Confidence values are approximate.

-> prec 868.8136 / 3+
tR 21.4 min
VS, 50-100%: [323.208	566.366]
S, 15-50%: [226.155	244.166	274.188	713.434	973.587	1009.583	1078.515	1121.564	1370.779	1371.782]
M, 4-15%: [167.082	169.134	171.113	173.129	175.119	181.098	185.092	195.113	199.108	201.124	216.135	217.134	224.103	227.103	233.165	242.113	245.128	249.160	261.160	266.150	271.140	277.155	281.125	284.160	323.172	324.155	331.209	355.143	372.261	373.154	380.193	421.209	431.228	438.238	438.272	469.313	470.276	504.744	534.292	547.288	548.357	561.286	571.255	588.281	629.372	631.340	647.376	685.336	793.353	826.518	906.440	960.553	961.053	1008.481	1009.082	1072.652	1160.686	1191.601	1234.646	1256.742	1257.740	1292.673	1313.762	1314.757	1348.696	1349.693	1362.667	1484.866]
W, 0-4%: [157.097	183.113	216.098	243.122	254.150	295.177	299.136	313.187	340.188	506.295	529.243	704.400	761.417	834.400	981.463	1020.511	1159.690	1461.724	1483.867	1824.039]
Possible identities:
* SKPTC[+71.0371]PPPELLGGPSVFIFPPKPK (confidence 90%)
Neutral mass: 2603.419 Da
Assigned peaks:
| m/z | ion |
|---|---|
| 157.097 | b3^2 |
| 199.108 | b2-NH3 |
| 216.135 | b2 |
| 224.103 | internal GPS-H2O |
| 226.155 | y2-H2O |
| 242.113 | internal GPS |
| 244.166 | y2 |
| 266.150 | internal PSV-H2O |
| 284.160 | internal PSV |
| 295.177 | b3-H2O |
| 299.136 | internal GGPS |
| 313.187 | b3 |
| 323.208 | internal PPK |
| 324.155 | internal PPE |
| 340.188 | internal PEL |
| 355.143 | internal PTC[+71.0371]-H2O |
| 372.261 | y3 |
| 373.154 | internal PTC[+71.0371] |
| 421.209 | internal PPPE |
| 431.228 | internal PSVF |
| 469.313 | y4 |
| 470.276 | internal FPPK |
| 504.744 | b9^2 |
| 534.292 | internal PPPEL |
| 561.286 | b10^2 |
| 566.366 | y5 |
| 571.255 | b5-NH3 |
| 588.281 | b5 |
| 647.376 | internal PPPELL |
| 685.336 | b6 |
| 713.434 | y6 |
| 826.518 | y7 |
| 960.553 | y18^2 |
| 961.053 | y18^2 isotope |
| 973.587 | y8 |
| 1008.481 | b9 |
| 1009.082 | y19^2 |
| 1072.652 | y9 |
| 1121.564 | b10 |
| 1159.690 | y10 |
| 1234.646 | b11 |
| 1256.742 | y11 |
| 1313.762 | y12 |
| 1314.757 | y12 isotope |
| 1348.696 | b13 |
| 1349.693 | b13 isotope |
| 1370.779 | y13 |
| 1371.782 | y13 isotope |
| 1483.867 | y14 |

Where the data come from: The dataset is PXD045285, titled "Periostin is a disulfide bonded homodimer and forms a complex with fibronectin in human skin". The sample analysed here came from Homo sapiens. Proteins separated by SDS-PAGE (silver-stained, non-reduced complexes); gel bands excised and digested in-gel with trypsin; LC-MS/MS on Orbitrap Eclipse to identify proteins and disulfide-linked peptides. Experimental condition: material: dermal fibroblasts; fraction: gel band 4; extract: silver-stained gel band, in-gel tryptic digest. Enzyme: trypsin. The measurements used Orbitrap Eclipse as the mass spectrometer and HCD for fragmentation.